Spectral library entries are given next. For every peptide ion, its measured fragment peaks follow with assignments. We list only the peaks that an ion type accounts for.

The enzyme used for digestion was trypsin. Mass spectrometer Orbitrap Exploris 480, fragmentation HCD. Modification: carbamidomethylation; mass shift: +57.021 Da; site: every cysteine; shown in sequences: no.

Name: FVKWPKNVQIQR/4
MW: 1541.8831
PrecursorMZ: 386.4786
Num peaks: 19
101.071 170 immonium Q
120.081 999 immonium F
159.092 104 immonium W
175.119 422 y1
219.149 478 a2
247.144 170 b2
286.148 329 y2-NH3
303.178 685 y2
399.238 108 y3-NH3
416.262 633 y3
441.752 83 b7-H2O 2+
450.760 189 b7 2+
483.280 111 y8-NH3 2+
491.793 134 y8 2+
500.295 147 b8 2+
527.293 237 y4-NH3
561.319 126 b4
576.322 71 y9-NH3 2+
740.412 71 y6-NH3
Probability: 99%